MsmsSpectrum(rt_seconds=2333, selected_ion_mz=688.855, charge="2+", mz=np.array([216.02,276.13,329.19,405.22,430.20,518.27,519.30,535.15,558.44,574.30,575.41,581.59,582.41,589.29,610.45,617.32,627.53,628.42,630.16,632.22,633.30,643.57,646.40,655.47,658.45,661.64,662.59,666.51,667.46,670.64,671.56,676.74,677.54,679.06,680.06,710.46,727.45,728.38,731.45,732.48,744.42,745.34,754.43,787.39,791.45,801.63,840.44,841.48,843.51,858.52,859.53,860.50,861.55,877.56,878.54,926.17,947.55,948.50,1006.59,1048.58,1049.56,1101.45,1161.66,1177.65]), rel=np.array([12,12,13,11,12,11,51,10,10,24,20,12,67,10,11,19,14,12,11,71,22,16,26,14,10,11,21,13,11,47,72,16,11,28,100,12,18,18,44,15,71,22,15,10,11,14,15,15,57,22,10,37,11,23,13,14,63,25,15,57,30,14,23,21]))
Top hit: TNLTSEVINETR
Certainty: 99%
PTMs: none | Elemental formula: C56H97N17O23 | Intensity explained: 52% | Bonds covered: 9 of 11 | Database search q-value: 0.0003 | Observed mass: 1375.695 Da | Order taken from the database: T1-N2, T11-R12
Fragment annotation:
mz,ion
276.13,y2
405.22,y3
519.30,y4
632.22,y5
731.45,y6
860.50,y7
947.55,y8
1048.58,y9
1161.66,y10
581.59,y10^2
216.02,b2
329.19,b3
430.20,b4
646.40,b6
858.52,b8
1101.45,b10
843.51,y7-17
727.45,b7-18
840.44,b8-18
841.48,b8-17
680.06,precursor-18^2
633.30,y5+i
732.48,y6+i
859.53,b8+i
861.55,y7+i
948.50,y8+i
1049.56,y9+i

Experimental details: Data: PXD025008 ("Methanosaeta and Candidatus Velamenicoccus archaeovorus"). Sample details: run type: fraction series; organism: Methanosaeta and Candidatus Velamenicoccus archaeovorus (enrichment culture); material: cells; medium: methanogenic medium with limonene as carbon source; extract: 10 000 S pellet (10kS cells); fraction: gel slice 10. The protein sample was treated with trypsin for digestion. Spectra were acquired by CID fragmentation; the instrument was LTQ Orbitrap Velos. Fragment tolerance: 0.5 m/z.